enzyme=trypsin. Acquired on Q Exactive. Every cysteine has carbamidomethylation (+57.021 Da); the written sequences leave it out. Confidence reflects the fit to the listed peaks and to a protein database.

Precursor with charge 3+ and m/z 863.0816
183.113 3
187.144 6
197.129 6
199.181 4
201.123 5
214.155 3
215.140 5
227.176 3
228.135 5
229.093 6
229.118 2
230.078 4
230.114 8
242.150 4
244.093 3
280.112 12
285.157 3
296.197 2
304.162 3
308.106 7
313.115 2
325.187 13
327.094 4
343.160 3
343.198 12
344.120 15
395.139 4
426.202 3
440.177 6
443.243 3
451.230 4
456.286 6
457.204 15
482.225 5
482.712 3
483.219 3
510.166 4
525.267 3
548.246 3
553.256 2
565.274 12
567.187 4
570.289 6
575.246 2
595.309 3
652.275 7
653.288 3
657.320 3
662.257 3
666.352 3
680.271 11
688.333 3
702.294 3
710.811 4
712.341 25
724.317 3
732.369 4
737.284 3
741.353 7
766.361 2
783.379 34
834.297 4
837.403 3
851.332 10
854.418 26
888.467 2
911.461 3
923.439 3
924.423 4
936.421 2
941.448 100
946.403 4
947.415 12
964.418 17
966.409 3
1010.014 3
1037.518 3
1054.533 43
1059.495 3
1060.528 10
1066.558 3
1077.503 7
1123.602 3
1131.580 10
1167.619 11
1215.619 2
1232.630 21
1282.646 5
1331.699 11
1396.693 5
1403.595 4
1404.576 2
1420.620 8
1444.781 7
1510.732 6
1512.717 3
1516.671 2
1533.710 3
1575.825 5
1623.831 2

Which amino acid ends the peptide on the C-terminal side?
Arginine, R.

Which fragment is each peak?
304.162 is y2, 451.230 is y3, 565.274 is y4, 712.341 is y5, 783.379 is y6, 854.418 is y7, 941.448 is y8, 1054.533 is y9, 1167.619 is y10, 1282.646 is y11, 1396.693 is y12, 1510.732 is y13, 308.106 is b2, 395.139 is b3, 510.166 is b4, 567.187 is b5, 680.271 is b6, 851.332 is b8, 964.418 is b9, 1077.503 is b10, 1420.620 is b13, 1533.710 is b14, 548.246 is y4-NH3, 766.361 is y6-NH3, 923.439 is y8-H2O, 924.423 is y8-NH3, 662.257 is b6-H2O, 946.403 is b9-H2O, 1059.495 is b10-H2O, 1403.595 is b13-NH3, 1516.671 is b14-NH3, 280.112 is a2, 652.275 is a6, 936.421 is a9, 183.113 is internal IS-H2O, 199.181 is internal IL-CO, 201.123 is internal IS, 227.176 is internal IL, 228.135 is internal NI, 229.093 is internal NN, 229.118 is internal DL, 230.078 is internal ND, 230.114 is internal SAA, 285.157 is internal IGN, 343.160 is internal NDL, 344.120 is internal NND, 457.204 is internal LNND, 653.288 is a6 isotope, 1404.576 is b13-NH3 isotope

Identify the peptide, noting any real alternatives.
* CFSDGIGNILNNDLISAAFNFER: 99%
Likely also present: ITQLLNESLMLVTALNTHIGYDK, charge 3, m/z 863.13; its peaks: 215.140 is b2, 343.198 is b3, 456.286 is b4, 482.225 is y4, 595.309 is y5, 732.369 is y6, 1131.580 is y10, 1232.630 is y11, 1331.699 is y12, 1444.781 is y13, 1575.825 is y14